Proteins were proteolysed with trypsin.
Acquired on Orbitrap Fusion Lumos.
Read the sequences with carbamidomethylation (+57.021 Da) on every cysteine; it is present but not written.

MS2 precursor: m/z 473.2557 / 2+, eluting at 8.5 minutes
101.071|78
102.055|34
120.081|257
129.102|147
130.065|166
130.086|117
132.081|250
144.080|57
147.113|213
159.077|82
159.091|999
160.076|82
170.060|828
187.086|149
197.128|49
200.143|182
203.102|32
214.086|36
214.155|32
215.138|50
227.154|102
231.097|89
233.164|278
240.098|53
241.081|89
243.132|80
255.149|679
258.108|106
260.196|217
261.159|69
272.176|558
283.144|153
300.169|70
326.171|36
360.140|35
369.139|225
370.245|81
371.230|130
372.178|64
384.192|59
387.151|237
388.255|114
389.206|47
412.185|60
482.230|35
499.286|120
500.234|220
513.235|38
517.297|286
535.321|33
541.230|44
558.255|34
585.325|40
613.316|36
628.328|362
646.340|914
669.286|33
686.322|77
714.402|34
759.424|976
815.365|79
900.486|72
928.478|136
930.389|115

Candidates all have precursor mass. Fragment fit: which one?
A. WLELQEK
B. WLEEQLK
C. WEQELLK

B; WLEEQLK. Count of matched b and y ions: 5 for A, 8 for B and 4 for C.

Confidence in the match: 0.99
Peak annotations:
- 147.113: y1
- 260.196: y2
- 388.255: y3
- 517.297: y4
- 646.340: y5
- 759.424: y6
- 300.169: b2
- 558.255: b4
- 129.102: y1-H2O
- 130.086: y1-NH3
- 370.245: y3-H2O
- 371.230: y3-NH3
- 499.286: y4-H2O
- 628.328: y5-H2O
- 669.286: b5-NH3
- 272.176: a2
- 215.138: internal LE-CO
- 240.098: internal EQ-H2O
- 243.132: internal LE
- 258.108: internal EQ
- 369.139: internal EEQ-H2O
- 372.178: internal LEE
- 387.151: internal EEQ
- 500.234: internal LEEQ
- 101.071: imm(Q)
- 102.055: imm(E)
- 159.091: imm(W)